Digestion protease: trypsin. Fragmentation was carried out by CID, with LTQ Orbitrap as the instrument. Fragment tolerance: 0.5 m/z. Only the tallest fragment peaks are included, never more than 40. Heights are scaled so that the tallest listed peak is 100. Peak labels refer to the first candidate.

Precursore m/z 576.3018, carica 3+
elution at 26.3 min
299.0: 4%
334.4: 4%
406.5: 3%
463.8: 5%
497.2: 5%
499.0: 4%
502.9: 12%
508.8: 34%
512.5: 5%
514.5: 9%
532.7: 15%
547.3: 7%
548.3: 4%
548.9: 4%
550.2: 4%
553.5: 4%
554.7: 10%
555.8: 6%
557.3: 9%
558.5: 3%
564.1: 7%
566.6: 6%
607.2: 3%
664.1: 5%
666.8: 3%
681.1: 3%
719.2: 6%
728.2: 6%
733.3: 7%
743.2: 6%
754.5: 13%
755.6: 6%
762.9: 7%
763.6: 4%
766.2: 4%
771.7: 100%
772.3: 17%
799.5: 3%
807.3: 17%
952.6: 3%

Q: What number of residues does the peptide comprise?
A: Peptide length = 16 residues.

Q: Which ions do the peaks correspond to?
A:
mz,ion
508.8,b10++
514.5,b5
532.7,y15-H2O+++
557.3,y10++ or b11-H2O++
664.1,y12++
771.7,y14++
807.3,y15++

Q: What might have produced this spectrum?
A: LASELTDVSTIESHPK
Conf.: firm
Lower-ranked matches: none found

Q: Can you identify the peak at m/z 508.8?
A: m/z 508.8 is identified as b10++, representing the first 10 residues (LASELTDVST), charge 2+.

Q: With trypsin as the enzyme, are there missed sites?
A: Zero.

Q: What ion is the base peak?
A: m/z 771.7, ion y14++, the last 14 residues (SELTDVSTIESHPK), charge 2+.